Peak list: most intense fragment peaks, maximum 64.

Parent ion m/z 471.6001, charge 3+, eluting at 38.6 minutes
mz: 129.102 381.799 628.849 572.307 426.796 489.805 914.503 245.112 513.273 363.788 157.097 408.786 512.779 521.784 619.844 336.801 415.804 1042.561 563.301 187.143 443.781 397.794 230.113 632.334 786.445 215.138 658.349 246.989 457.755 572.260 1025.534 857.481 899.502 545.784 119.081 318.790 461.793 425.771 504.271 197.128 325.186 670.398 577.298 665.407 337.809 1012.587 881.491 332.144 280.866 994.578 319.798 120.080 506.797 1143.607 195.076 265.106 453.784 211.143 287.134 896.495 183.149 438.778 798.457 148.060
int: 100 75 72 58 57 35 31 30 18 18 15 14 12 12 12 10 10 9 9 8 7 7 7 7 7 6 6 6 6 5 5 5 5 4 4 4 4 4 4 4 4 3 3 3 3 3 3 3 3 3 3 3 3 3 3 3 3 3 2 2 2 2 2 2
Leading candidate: GVITQGAKRIGSPE
Estimated confidence: near certain
Elemental formula: C60H105N19O20 | Monoisotopic mass: 1411.7783 Da | Precursor error: +0.1 ppm | Bond coverage: 10 of 13 | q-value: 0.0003 | Species: Homo sapiens | Precursor neutral mass: 1411.778 Da
Labelled peaks:
129.102 → a2
148.060 → y1
157.097 → b2
187.143 → int IT-CO
197.128 → int IT-H2O
215.138 → int IT
230.113 → int TQ
245.112 → y2
287.134 → int TQG
332.144 → y3
457.755 → y9 2+
512.779 → y10-H2O 2+
513.273 → y10-NH3 2+
521.784 → y10 2+
563.301 → y11-H2O 2+
572.307 → y11 2+
619.844 → y12-H2O 2+
628.849 → y12 2+
658.349 → y6
786.445 → y7
857.481 → y8
896.495 → y9-H2O
914.503 → y9
1025.534 → y10-NH3
1042.561 → y10
1143.607 → y11

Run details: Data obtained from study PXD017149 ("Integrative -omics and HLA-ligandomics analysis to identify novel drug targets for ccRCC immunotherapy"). Species sampled: Homo sapiens. The sample: material: tumor tissue; clinical group: clear cell renal cell carcinoma; extract: HLA class II peptides (Tü39 and L243 immunoprecipitation). These are peptides measured without any protease digest. Note that the data were acquired on LTQ Orbitrap with HCD fragmentation.